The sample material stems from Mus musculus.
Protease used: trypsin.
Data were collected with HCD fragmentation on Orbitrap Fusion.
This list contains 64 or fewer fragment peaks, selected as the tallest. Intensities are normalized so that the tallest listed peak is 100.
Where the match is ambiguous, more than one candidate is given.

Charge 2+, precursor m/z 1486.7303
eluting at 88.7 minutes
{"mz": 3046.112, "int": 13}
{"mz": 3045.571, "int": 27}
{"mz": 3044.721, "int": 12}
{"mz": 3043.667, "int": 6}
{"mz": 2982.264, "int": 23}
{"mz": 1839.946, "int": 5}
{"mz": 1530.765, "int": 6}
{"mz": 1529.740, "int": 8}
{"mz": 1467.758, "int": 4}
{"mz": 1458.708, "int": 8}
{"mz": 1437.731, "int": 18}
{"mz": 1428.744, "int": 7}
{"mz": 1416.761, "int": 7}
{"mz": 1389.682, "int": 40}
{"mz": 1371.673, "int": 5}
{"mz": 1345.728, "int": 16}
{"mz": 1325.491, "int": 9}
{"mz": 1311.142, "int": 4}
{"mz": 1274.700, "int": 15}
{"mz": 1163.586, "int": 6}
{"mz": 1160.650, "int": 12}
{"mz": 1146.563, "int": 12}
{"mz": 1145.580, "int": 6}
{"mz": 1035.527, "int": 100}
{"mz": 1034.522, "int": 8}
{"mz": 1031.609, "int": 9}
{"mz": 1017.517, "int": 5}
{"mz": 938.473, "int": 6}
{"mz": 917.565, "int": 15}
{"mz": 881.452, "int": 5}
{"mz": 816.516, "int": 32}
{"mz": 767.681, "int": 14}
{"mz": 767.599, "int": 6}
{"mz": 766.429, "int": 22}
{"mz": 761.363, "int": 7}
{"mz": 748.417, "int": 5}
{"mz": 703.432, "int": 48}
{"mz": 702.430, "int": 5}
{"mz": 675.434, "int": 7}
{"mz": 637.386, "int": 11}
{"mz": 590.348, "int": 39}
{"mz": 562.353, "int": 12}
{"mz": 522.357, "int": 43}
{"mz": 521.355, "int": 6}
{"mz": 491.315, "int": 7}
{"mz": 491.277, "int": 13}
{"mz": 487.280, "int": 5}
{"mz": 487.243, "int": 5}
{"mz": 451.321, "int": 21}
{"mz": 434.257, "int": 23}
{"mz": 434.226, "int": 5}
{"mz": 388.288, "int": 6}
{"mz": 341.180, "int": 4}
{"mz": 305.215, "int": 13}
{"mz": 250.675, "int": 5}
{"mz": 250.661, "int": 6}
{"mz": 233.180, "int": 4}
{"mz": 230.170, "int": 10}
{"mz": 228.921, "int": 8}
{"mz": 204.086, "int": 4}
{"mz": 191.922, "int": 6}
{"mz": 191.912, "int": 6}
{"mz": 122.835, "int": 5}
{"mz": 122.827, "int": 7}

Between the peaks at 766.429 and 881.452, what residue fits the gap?
The spacing of 115.023 matches aspartate (D), whose residue mass is 115.027.

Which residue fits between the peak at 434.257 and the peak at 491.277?
gap=57.020; residue=glycine (G); residue mass=57.021

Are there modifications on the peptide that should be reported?
Yes, modified as follows: a TMTpro tag on the N-terminus, phosphorylation on S12 and a TMTpro tag on K22.

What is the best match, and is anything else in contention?
[+304.2071]-EGVILTNENAAS[+79.9663]PEQPGDEDAK[+304.2071] (prob. 0.99)

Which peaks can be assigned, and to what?
305.215 (cleaved tag) | 434.257 (b1) | 451.321 (y1) | 491.277 (b2) | 522.357 (y2) | 562.353 (a3) | 590.348 (b3) | 637.386 (y3) | 675.434 (a4) | 703.432 (b4) | 748.417 (y4-H2O) | 766.429 (y4) | 816.516 (b5) | 881.452 (y5) | 917.565 (b6) | 938.473 (y6) | 1017.517 (y7-H2O) | 1031.609 (b7) | 1035.527 (y7) | 1145.580 (y8-H2O) | 1146.563 (y8-NH3) | 1160.650 (b8) | 1163.586 (y8) | 1274.700 (b9) | 1345.728 (b10) | 1371.673 (y10-H2O) | 1389.682 (y10) | 1416.761 (b11) | 1437.731 (precursor-H3PO4++) | 1458.708 (y11-H3PO4) | 1529.740 (y12-H3PO4) | 1839.946 (b15-H3PO4)